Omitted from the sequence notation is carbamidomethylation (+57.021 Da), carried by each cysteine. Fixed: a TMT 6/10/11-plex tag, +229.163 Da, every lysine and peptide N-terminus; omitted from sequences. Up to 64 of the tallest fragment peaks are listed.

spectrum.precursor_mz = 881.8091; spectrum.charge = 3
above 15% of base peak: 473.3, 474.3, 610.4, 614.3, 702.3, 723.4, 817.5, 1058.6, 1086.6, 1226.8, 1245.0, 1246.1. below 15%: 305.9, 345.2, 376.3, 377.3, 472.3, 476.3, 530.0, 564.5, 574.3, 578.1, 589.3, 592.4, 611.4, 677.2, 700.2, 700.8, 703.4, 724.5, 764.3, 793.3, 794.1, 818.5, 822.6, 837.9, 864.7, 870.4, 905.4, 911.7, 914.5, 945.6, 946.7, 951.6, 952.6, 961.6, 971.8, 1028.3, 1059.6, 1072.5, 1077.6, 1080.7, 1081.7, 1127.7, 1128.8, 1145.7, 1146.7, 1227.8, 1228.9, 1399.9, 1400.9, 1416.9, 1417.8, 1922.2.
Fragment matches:
* 376.3 = y1 +K
* 473.3 = y2 +P
* 610.4 = y3 +H
* 305.9 = y3^2
* 723.4 = y4 +L
* 822.6 = y5 +V
* 951.6 = y6 +E
* 1080.7 = y7 +E
* 1227.8 = y8 +F
* 971.8 = y15^2
* 1028.3 = y16^2 +L
* 345.2 = b1 +D
* 476.3 = b2 +M
* 589.3 = b3 +L
* 702.3 = b4 +L
* 817.5 = b5 +D
* 945.6 = b6 +Q
* 1058.6 = b7 +L
* 1145.7 = b8 +S
* 1416.9 = b11 +VGD
* 911.7 = b14^2 +FEE
* 592.4 = y3-H2O
* 1127.7 = b8-H2O
* 1226.8 = b9-H2O
* 837.9 = b13-H2O^2
* 905.4 = y14-NH3^2 or y14-H2O^2
* 377.3 = y1 iso1
* 474.3 = y2 iso1
* 611.4 = y3 iso1
* 703.4 = b4 iso1
* 724.5 = y4 iso1
* 818.5 = b5 iso1
* 946.7 = b6 iso1
* 1059.6 = b7 iso1
* 1081.7 = y7 iso1
* 1128.8 = b8-H2O iso1
* 1146.7 = b8 iso1
* 1228.9 = y8 iso1
* 1417.8 = b11 iso1
Suggested sequence: DMLLDQLSVGDFEEVLHPK [99%]
Modified residues: only the fixed ones
Chemical formula: C113[13C]8H193N25[15N]2O36S
Mass error: +0.9 ppm
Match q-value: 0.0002
From protein: Highly reducing polyketide synthase sdnO (PAPYR_8743, A0ABQ8UFG9)
Location: 2617-2635
Protein's organism: Paratrimastix pyriformis
Observed mass: 2642.405 Da
Stretches of unproven order: V9-D11

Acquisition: The specimen is from Paratrimastix pyriformis. Experimental condition: material: cells; tmt channels: differential centrifugation subcellular fractions (LOPIT). For digestion, trypsin was used. Fragmentation by CID; spectra measured on Orbitrap Fusion. Expect fragment mass errors of up to 0.5 m/z.